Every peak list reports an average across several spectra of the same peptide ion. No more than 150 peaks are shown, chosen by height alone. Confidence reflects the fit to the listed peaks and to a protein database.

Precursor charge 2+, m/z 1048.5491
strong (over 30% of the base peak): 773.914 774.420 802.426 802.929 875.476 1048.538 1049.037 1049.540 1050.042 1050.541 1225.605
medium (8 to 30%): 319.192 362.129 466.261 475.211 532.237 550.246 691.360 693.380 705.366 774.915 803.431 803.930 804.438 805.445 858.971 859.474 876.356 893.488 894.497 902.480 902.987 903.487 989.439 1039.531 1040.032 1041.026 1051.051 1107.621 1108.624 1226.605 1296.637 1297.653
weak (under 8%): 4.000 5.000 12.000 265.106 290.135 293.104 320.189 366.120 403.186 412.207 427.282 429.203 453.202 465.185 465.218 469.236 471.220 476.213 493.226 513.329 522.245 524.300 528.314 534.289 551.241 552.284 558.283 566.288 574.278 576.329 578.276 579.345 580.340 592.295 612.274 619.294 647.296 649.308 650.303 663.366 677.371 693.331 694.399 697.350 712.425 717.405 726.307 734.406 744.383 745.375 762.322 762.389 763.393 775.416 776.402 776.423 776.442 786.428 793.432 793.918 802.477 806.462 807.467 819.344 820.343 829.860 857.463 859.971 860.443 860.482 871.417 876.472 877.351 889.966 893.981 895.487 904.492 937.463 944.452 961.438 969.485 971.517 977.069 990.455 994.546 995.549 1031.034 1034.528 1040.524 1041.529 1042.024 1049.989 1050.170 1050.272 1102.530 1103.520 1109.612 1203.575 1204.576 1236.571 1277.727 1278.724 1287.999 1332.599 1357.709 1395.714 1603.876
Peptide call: EYSLGPN[Deamidated]GGILTSLNLFATK, probability 99%
Chemical formula: C95H150N22O31
Calculated monoisotopic mass: 2095.0837 Da
Intensity explained: 68%
Cleavages seen: 16 of 19
Order not fixed by the main ion series: E1-Y2, A18-K20
Identified fragments: 319.19 [y(3)], 466.26 [y(4)], 579.35 [y(5)], 693.38 [y(6)], 806.46 [y(7)], 893.49 [y(8)], 994.55 [y(9)], 1107.62 [y(10)], 1277.73 [y(12)], 773.91 [y(15)²⁺], 1603.88 [y(16)], 802.43 [y(16)²⁺], 858.97 [y(17)²⁺], 902.48 [y(18)²⁺], 293.10 [b(2)], 493.23 [b(4)], 550.25 [b(5)], 647.30 [b(6)], 762.32 [b(7)], 819.34 [b(8)], 876.36 [b(9)], 989.44 [b(10)], 1102.53 [b(11)], 1203.58 [b(12)], 875.48 [y(8)-H2O], 793.43 [y(16)-H2O²⁺], 793.92 [y(16)-NH3²⁺], 362.13 [b(3)-H2O], 475.21 [b(4)-H2O], 532.24 [b(5)-H2O], 522.25 [a(5)], 619.29 [a(6)], 961.44 [a(10)], 1039.53 [parent-H2O²⁺], 1048.54 [parent²⁺], 476.21 [b(4)-H2O 13C], 551.24 [b(5) 13C], 774.42 [y(15)²⁺ 13C], 774.92 [y(15)²⁺ 13C2], 775.42 [y(15)²⁺ 13C3], 802.93 [y(16)²⁺ 13C], 803.43 [y(16)²⁺ 13C2], 803.93 [y(16)²⁺ 13C3], 820.34 [b(8) 13C], 859.47 [y(17)²⁺ 13C], 859.97 [y(17)²⁺ 13C2], 860.48 [y(17)²⁺ 13C3], 876.47 [y(8)-H2O 13C], 877.35 [b(9) 13C], 894.50 [y(8) 13C], 895.49 [y(8) 13C2], 902.99 [y(18)²⁺ 13C], 903.49 [y(18)²⁺ 13C2], 990.46 [b(10) 13C], 995.55 [y(9) 13C], 1040.03 [parent-H2O²⁺ 13C], 1040.52 [parent-H2O²⁺ 13C2], 1041.03 [parent-H2O²⁺ 13C3], 1049.04 [parent²⁺ 13C], 1049.54 [parent²⁺ 13C2], 1050.04 [parent²⁺ 13C3], 1103.52 [b(11) 13C], 1108.62 [y(10) 13C], 1109.61 [y(10) 13C2], 1204.58 [b(12) 13C], 1278.72 [y(12) 13C]

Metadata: The biological source of the sample is Zea mays. How were the ions fragmented? By CID.